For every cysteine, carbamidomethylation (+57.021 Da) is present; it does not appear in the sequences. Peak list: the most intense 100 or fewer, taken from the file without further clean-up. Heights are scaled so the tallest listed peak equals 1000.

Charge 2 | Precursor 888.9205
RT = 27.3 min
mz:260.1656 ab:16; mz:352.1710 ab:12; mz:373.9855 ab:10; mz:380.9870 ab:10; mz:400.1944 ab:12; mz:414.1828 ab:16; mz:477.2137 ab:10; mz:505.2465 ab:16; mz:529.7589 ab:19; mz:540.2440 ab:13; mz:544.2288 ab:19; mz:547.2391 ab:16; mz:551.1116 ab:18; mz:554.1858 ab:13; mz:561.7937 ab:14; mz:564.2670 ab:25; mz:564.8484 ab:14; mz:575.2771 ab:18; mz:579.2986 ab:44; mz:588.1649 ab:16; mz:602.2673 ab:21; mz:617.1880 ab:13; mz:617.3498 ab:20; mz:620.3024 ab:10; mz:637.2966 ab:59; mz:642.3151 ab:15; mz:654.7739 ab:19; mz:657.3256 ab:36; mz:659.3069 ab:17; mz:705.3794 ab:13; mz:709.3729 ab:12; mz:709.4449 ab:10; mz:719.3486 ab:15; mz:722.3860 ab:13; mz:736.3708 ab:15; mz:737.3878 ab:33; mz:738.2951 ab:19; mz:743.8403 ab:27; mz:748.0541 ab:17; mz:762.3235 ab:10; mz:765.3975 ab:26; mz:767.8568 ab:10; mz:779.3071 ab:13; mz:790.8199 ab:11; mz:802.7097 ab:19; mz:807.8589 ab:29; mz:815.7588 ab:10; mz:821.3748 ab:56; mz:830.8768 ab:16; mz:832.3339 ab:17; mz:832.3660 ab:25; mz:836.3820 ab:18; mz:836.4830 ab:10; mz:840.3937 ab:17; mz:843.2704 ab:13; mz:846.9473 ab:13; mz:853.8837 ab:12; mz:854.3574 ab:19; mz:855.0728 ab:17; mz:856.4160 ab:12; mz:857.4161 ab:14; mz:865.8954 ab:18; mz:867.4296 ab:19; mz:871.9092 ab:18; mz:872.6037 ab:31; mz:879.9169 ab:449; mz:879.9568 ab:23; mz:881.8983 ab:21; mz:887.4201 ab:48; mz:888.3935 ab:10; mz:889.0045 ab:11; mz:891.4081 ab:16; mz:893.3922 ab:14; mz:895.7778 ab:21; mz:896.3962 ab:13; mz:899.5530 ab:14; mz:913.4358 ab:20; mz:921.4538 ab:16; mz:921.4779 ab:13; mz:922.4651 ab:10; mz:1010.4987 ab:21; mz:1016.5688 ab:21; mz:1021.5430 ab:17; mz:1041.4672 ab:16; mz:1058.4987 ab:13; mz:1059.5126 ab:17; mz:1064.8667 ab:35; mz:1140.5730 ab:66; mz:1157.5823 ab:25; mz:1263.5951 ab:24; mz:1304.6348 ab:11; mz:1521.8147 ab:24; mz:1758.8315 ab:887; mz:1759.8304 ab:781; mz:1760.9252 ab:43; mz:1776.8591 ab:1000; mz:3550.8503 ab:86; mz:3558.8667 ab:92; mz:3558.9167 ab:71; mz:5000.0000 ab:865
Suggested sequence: QYGGVDVHGQVPSYDR - 90%
Molecular formula: C77H113N23O26; Calculated mass: 1775.8227 Da; Precursor error: +2.1 ppm; Bonds covered: 8 of 15; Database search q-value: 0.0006; From protein: YTH domain-containing protein ECT2 (ECT2, Q9LJE5); Taxon: Arabidopsis thaliana; Observed mass: 1775.826 Da; Cleavage: one end was not made by the enzyme; Residues whose order the peaks leave open: Q1-V5, S13-R16
Assignments: 505.2465 = b5 | 529.7589 = y9²⁺ | 540.2440 = y4 | 579.2986 = y10²⁺ | 602.2673 = b6-H2O | 637.2966 = y5 | 719.3486 = b7 | 736.3708 = y6 | 856.4160 = b8 | 879.9169 = p-H2O²⁺ | 896.3962 = b9-NH3 | 913.4358 = b9 | 921.4538 = y8 | 922.4651 = y8 13C | 1041.4672 = b10 | 1058.4987 = y9 | 1140.5730 = b11 | 1157.5823 = y10 | 1776.8591 = p

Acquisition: Organism: Arabidopsis thaliana. Recorded for this sample: material: seedlings; time: 10 days; extract: anti-GFP immunoprecipitation. Protease for the digest: trypsin. MS2 spectra: CID, acquired on timsTOF Pro.